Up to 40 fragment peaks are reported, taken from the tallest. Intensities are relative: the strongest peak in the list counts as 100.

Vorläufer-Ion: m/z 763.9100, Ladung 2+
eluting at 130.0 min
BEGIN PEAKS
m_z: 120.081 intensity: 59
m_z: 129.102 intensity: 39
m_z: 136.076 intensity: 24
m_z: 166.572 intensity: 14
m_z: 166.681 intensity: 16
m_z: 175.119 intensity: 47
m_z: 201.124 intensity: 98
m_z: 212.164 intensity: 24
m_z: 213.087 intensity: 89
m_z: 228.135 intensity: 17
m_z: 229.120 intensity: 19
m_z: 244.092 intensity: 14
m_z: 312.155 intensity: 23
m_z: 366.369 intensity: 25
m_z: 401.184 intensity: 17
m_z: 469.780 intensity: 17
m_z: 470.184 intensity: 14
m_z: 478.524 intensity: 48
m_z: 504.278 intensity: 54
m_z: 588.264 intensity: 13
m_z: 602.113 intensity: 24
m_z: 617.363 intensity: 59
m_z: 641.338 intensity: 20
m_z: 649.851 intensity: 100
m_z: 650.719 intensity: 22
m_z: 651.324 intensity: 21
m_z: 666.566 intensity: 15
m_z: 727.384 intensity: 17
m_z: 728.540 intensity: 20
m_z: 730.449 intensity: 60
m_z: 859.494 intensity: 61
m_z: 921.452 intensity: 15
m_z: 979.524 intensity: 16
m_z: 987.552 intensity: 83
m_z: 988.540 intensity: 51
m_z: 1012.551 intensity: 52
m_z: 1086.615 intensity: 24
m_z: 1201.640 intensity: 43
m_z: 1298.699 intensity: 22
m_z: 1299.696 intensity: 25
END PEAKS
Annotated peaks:
649.851	y11++
201.124	a2
213.087	internal PD
987.552	y8
859.494	y7
730.449	y6
617.363	y5
504.278	y4
175.119	y1
1201.640	y10
1299.696	y11 M+1
1086.615	y9
312.155	internal PDV
1298.699	y11
641.338	y11-NH3++
229.120	b2
228.135	internal VQ
Peptide candidates:
#1 DLPDVQELITQ[+0.9840]VR [0.99]
PTMs: deamidation on Q11
Chemical formula: C66H111N17O24
Calculated mass: 1525.7988 Da
Explained intensity: 59%
Cleavages seen: 9 of 12
Observed mass: 1525.805 Da
Order not fixed by the main ion series: D1-L2, T10-V12

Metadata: Species: Homo sapiens. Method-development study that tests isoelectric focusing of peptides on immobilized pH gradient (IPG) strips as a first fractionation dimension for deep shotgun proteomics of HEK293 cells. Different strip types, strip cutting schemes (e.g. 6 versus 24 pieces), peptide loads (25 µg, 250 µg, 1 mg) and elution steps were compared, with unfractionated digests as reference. Recorded for this sample: run type: fraction series; strain: HEK293; material: cells; dose: 25 µg peptide; fraction: 01. Digestion enzyme: trypsin. Fragmentation used: HCD.